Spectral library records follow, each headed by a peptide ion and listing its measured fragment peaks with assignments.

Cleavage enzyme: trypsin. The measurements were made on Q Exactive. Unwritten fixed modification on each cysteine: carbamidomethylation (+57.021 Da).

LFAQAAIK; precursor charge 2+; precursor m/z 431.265
  101.070 <0.05> immonium Q
  110.072 <0.13>
  115.087 <0.02> int. AA-CO
  120.081 <1.00> immonium F
  129.103 <0.18> y(1)-H2O+
  130.087 <0.09> y(1)-NH3+
  136.076 <0.10>
  141.103 <0.02>
  143.082 <0.02> int. AA
  143.118 <0.04>
  147.113 <0.17> y(1)+
  155.118 <0.02>
  157.134 <0.03>
  171.113 <0.03>
  175.120 <0.05>
  183.077 <0.05>
  183.114 <0.02>
  183.150 <0.03>
  191.118 <0.04> int. FA-CO
  199.181 <0.02>
  200.103 <0.22> int. AQ
  200.140 <0.02>
  205.103 <0.02>
  207.099 <0.07>
  211.146 <0.02>
  219.113 <0.03> int. FA
  233.165 <0.35> a(2)+
  234.145 <0.02>
  235.083 <0.03>
  242.187 <0.02> y(2)-H2O+
  244.166 <0.04>
  249.160 <0.03>
  252.109 <0.02>
  253.131 <0.02>
  254.114 <0.02>
  256.166 <0.03> int. AAI
  260.198 <0.11> y(2)+
  261.160 <0.06> b(2)+
  271.141 <0.32> int. AQA
  290.151 <0.03>
  297.157 <0.01>
  299.136 <0.03>
  314.183 <0.03>
  325.152 <0.05>
  331.235 <0.08> y(3)+
  341.220 <0.06>
  342.179 <0.20> int. AQAA
  343.226 <0.04>
  347.173 <0.07> int. FAQ
  361.187 <0.02>
  373.189 <0.02>
  381.214 <0.03>
  384.226 <0.02> int. QAAI
  402.273 <0.12> y(4)+
  418.210 <0.04> int. FAQA
  433.267 <0.05>
  455.260 <0.02>
  489.247 <0.06>
  513.308 <0.03> y(5)-NH3+
  530.333 <0.04> y(5)+
  531.268 <0.02>
  591.351 <0.02>
  601.368 <0.26> y(6)+
  748.436 <0.11> y(7)+
Estimated probability: 0.99

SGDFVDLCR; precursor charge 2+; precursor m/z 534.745
  112.051 <0.02>
  112.087 <0.04> immonium R-NH3
  115.087 <0.02>
  116.071 <0.04>
  120.082 <0.79> immonium F
  129.103 <0.21>
  131.118 <0.03>
  133.043 <0.09> immonium C(cam)
  145.061 <0.46> b(2)+
  157.109 <0.02> y(1)-H2O+
  158.093 <0.08> y(1)-NH3+
  171.114 <0.02>
  175.119 <0.34> y(1)+
  201.123 <0.04> int. DL-CO
  203.060 <0.03>
  205.101 <0.02>
  219.150 <0.11> int. FV-CO
  224.065 <0.02>
  226.119 <0.04>
  229.119 <0.03> int. DL
  233.125 <0.25>
  235.108 <0.30> int. DF-CO
  242.077 <0.05> b(3)-H2O+
  244.166 <0.03>
  247.144 <0.03> int. FV
  260.088 <0.80> b(3)+
  263.104 <0.07> int. DF
  274.123 <0.08> int. LC
  274.188 <0.09>
  275.119 <0.02>
  314.136 <0.06>
  318.123 <0.26> y(2)-NH3+
  320.124 <0.04> int. GDF
  335.151 <0.12> y(2)+
  342.139 <0.02>
  357.224 <0.05>
  359.167 <0.10>
  361.151 <0.04>
  362.171 <0.06> int. DFV
  373.186 <0.02>
  375.199 <0.13>
  379.162 <0.12> a(4)+
  389.149 <0.04> b(4)-H2O+
  407.157 <0.06> b(4)+
  431.206 <0.04> y(3)-NH3+
  442.398 <0.02>
  448.235 <0.73> y(3)+
  456.293 <0.02>
  460.222 <0.03>
  474.266 <0.04>
  506.237 <0.06>
  546.234 <0.07> y(4)-NH3+
  563.262 <1.00> y(4)+
  573.335 <0.11>
  612.386 <0.08>
  645.308 <0.02> y(5)-NH3+
  646.327 <0.03>
  662.331 <0.73> y(5)+
  674.326 <0.02>
  686.422 <0.03>
  789.352 <0.07>
  809.401 <0.41> y(6)+
  924.429 <0.13> y(7)+
  981.445 <0.05> y(8)+
Estimated probability: 0.99

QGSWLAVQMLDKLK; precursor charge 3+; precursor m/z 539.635
  101.069 <0.28> a(1)+
  110.072 <0.16>
  120.082 <0.29>
  129.103 <0.56> y(1)-H2O+
  130.065 <0.16>
  130.087 <0.13> y(1)-NH3+
  132.081 <0.16>
  136.076 <0.05>
  143.118 <0.15>
  147.113 <0.15> y(1)+
  159.092 <1.00> immonium W
  185.129 <0.08>
  187.087 <0.18>
  207.099 <0.13>
  226.119 <0.14>
  228.134 <0.09>
  234.146 <0.10>
  244.130 <0.16>
  246.123 <0.09>
  253.094 <0.17>
  255.109 <0.06> b(3)-H2O+
  260.198 <0.07> y(2)+
  272.176 <0.08>
  274.119 <0.08>
  313.129 <0.07>
  331.147 <0.07>
  335.146 <0.06>
  339.113 <0.11>
  339.202 <0.06>
  341.217 <0.08>
  345.176 <0.11>
  357.213 <0.08> int. LDK
  359.173 <0.06> int. VQM
  382.152 <0.12>
  388.293 <0.13> y(3)+
  400.162 <0.14>
  414.178 <0.23>
  424.162 <0.08>
  433.267 <0.13>
  441.189 <0.09> b(4)-H2O+
  442.173 <0.16> b(4)-NH3+
  459.220 <0.06>
  463.254 <0.13>
  464.190 <0.05>
  470.294 <0.08>
  499.233 <0.14>
  503.320 <0.11> y(4)+
  554.275 <0.14> b(5)-H2O+
  555.266 <0.09>
  594.231 <0.06>
  599.334 <0.06>
  601.339 <0.05>
  610.321 <0.17>
  611.256 <0.06>
  616.405 <0.15> y(5)+
  625.312 <0.24> b(6)-H2O+
  710.329 <0.10>
  712.373 <0.07>
  747.445 <0.23> y(6)+
  796.402 <0.08>
  857.494 <0.06> y(7)-H2O+
  858.482 <0.27> y(7)-NH3+
  875.499 <0.09> y(7)+
  974.567 <0.06> y(8)+
Estimated probability: 0.99

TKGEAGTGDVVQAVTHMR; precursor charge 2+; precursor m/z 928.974
  102.056 <0.03>
  104.053 <0.03> immonium M
  110.072 <0.58> immonium H
  120.082 <0.09>
  129.103 <1.00>
  130.087 <0.16>
  136.076 <0.21>
  147.113 <0.32>
  175.120 <0.09> y(1)+
  186.125 <0.04>
  187.072 <0.05>
  212.140 <0.05> b(2)-H2O+
  213.122 <0.04> b(2)-NH3+
  217.082 <0.04>
  230.151 <0.12> b(2)+
  239.115 <0.22>
  244.130 <0.03>
  245.077 <0.07>
  252.109 <0.19>
  278.155 <0.42>
  285.679 <0.05>
  301.116 <0.04>
  305.173 <0.07>
  331.838 <0.04>
  346.124 <0.09>
  363.139 <0.04>
  367.210 <0.04>
  369.250 <0.06>
  389.186 <0.14>
  407.196 <0.06>
  522.224 <0.17>
  527.259 <0.07>
  544.268 <0.13> b(6)+
  593.272 <0.05>
  602.305 <0.04>
  623.272 <0.20>
  643.326 <0.06> y(5)+
  714.373 <0.07> y(6)+
  766.379 <0.07>
  786.336 <0.22>
  814.358 <0.16>
  842.421 <0.29> y(7)+
  857.380 <0.06>
  918.871 <0.05>
  941.497 <0.06> y(8)+
  942.485 <0.06>
  945.395 <0.08>
  1040.558 <0.21> y(9)+
  1042.557 <0.08>
  1071.531 <0.06>
  1091.457 <0.10>
  1136.743 <0.06>
  1212.605 <0.17> y(11)+
  1235.060 <0.06>
  1313.661 <0.05> b(14)+
  1370.673 <0.16> y(13)+
  1371.687 <0.17> y(13)+ iso1
  1441.703 <0.10> y(14)+
  1470.011 <0.06>
  1490.663 <0.07>
  1627.749 <0.22> y(16)+
  1855.893 <0.26>
Estimated probability: 0.99

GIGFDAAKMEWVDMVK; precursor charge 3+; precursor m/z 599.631
  101.071 <0.04>
  102.056 <0.05> immonium E
  104.053 <0.09> immonium M
  110.072 <0.05>
  120.082 <0.44> immonium F
  129.103 <0.54> y(1)-H2O+
  130.066 <0.01>
  130.087 <0.15> y(1)-NH3+
  136.076 <0.05>
  143.118 <1.00> a(2)+
  147.113 <0.19> y(1)+
  157.134 <0.12>
  159.077 <0.04> int. DA-CO
  159.091 <0.08> immonium W
  166.087 <0.05>
  171.113 <0.14> b(2)+
  175.119 <0.03>
  177.103 <0.24> int. GF-CO
  183.150 <0.09>
  185.129 <0.09>
  185.165 <0.07>
  187.072 <0.05> int. DA
  187.144 <0.02>
  199.180 <0.02>
  200.140 <0.02> a(3)+
  203.121 <0.04>
  205.098 <0.08> int. GF
  211.145 <0.08>
  213.159 <0.02>
  221.129 <0.30>
  228.134 <0.06> b(3)+
  237.123 <0.02>
  242.151 <0.01>
  246.182 <0.06> y(2)+
  247.075 <0.03> int. DM
  249.124 <0.31>
  258.107 <0.02> int. DAA
  260.197 <0.02>
  263.103 <0.04> int. FD
  320.125 <0.16> int. GFD
  346.141 <0.06> int. VDM
  362.210 <0.03>
  377.223 <0.02> y(3)+
  391.161 <0.04> int. GFDA
  401.180 <0.03> int. WVD
  443.161 <0.01>
  447.166 <0.02>
  492.248 <0.03> y(4)+
  583.793 <0.02>
  591.317 <0.05> y(5)+
  646.293 <0.01>
  661.267 <0.02>
  721.338 <0.02>
  725.413 <0.06>
  777.400 <0.02> y(6)+
  820.438 <0.02>
  850.378 <0.01>
  860.400 <0.02>
  906.439 <0.03> y(7)+
  1037.468 <0.07> y(8)+
  1046.463 <0.02>
  1165.563 <0.04> y(9)+
  1187.104 <0.02>
  1251.567 <0.02>
Estimated probability: 0.99

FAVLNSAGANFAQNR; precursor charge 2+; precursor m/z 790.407
  112.088 <0.02> immonium R-NH3
  120.081 <0.39> immonium F
  129.103 <0.03>
  131.082 <0.05> int. SA-CO
  136.076 <0.05>
  158.092 <0.04> y(1)-NH3+
  159.077 <0.14> int. SA
  171.113 <0.03> int. AV
  173.128 <0.08>
  175.119 <0.23> y(1)+
  185.165 <0.09> int. VL-CO
  191.118 <0.31> a(2)+
  201.123 <0.06>
  213.161 <0.05> int. VL
  219.113 <1.00> b(2)+
  228.099 <0.17>
  228.135 <0.07> int. LN
  246.109 <0.21>
  255.109 <0.02>
  259.104 <0.04>
  271.108 <0.03>
  272.136 <0.08> y(2)-NH3+
  273.160 <0.11>
  289.163 <0.18> y(2)+
  297.153 <0.02>
  313.187 <0.04>
  318.182 <0.25> b(3)+
  333.155 <0.04> int. ANF
  341.183 <0.03>
  384.154 <0.03>
  400.195 <0.03> y(3)-NH3+
  403.158 <0.03>
  417.219 <0.03> y(3)+
  418.206 <0.05>
  444.187 <0.03>
  461.210 <0.03>
  471.233 <0.04> y(4)-NH3+
  488.259 <0.11> y(4)+
  517.276 <0.05>
  588.308 <0.09>
  635.328 <0.09> y(5)+
  719.354 <0.18>
  732.341 <0.02> y(6)-NH3+
  749.365 <0.13> y(6)+
  820.405 <0.09> y(7)+
  848.398 <0.22>
  860.402 <0.05> y(8)-NH3+
  877.431 <0.56> y(8)+
  931.427 <0.02>
  948.467 <0.43> y(9)+
  961.469 <0.12>
  1035.501 <0.49> y(10)+
  1075.518 <0.05> b(11)-NH3+
  1131.514 <0.03>
  1132.537 <0.46>
  1149.542 <0.62> y(11)+
  1151.535 <0.04>
  1202.542 <0.02>
  1219.583 <0.16>
  1220.576 <0.20>
  1262.637 <0.18> y(12)+
  1263.624 <0.15>
  1361.682 <0.03> y(13)+
  1580.774 <0.04>
Estimated probability: 0.99